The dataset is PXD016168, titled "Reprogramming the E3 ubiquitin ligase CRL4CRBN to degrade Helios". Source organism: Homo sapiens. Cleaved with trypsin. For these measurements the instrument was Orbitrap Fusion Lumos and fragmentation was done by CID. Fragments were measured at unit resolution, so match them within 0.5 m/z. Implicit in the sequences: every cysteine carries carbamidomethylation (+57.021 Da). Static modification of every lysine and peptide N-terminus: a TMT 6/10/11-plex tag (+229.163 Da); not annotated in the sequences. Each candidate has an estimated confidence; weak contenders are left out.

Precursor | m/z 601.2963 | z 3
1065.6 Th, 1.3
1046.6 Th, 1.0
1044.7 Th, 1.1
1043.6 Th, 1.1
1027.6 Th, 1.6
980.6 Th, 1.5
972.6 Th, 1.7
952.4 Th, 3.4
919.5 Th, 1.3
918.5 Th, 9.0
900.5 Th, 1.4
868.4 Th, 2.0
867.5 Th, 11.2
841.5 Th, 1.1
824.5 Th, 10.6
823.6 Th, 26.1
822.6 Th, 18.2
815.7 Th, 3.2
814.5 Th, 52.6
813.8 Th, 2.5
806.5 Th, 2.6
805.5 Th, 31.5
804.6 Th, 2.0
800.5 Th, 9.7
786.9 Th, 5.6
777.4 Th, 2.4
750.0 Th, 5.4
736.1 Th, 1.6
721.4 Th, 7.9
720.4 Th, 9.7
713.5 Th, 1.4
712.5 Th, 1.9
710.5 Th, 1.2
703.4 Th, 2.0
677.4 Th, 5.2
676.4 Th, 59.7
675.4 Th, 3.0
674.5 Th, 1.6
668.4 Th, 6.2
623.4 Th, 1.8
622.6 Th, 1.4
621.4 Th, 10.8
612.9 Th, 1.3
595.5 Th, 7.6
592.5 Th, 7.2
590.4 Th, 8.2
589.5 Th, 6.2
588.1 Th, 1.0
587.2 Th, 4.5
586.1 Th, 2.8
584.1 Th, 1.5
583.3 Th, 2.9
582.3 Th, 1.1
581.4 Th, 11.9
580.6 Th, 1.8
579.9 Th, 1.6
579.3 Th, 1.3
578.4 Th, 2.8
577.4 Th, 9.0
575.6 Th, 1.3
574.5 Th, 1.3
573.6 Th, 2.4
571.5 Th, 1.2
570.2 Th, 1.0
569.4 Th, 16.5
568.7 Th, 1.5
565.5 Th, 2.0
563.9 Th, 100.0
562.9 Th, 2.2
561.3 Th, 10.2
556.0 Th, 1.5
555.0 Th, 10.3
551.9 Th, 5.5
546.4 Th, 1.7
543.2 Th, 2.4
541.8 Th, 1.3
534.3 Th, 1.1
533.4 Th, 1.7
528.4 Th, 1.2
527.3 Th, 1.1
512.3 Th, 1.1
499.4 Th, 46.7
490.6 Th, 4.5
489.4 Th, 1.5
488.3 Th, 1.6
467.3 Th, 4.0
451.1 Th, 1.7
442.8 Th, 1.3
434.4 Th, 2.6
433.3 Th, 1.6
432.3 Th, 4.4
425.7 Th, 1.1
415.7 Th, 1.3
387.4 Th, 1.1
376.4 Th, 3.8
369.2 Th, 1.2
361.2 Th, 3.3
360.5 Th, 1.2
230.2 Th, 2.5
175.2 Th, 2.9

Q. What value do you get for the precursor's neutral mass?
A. The neutral mass is 1800.867 Da, from (m/z − 1.00728) × 3.

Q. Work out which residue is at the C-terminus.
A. Arginine (R)

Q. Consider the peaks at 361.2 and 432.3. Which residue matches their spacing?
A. It works out to 71.1, which fits alanine (A) (residue mass 71.0).

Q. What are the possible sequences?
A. MAEDELFNRYER (prob. 99%)

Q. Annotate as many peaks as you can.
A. 175.2: y1+ | 361.2: b1+ | 432.3: b2+ | 433.3: b2+ isotope | 467.3: y3+ | 499.4: y7++ | 555.0: y8-H2O++ | 561.3: b3+ | 563.9: y8++ | 581.4: b8-H2O++ | 590.4: b8++ | 595.5: prec-H2O+++ | 621.4: y9++ | 668.4: b9++ | 676.4: b4+ | 677.4: b4+ isotope | 720.4: y5-NH3+ | 750.0: b10++ | 805.5: b5+ | 806.5: b5+ isotope | 814.5: b11++ | 867.5: y6-NH3+ | 868.4: y6-NH3+ isotope | 918.5: b6+ | 919.5: b6+ isotope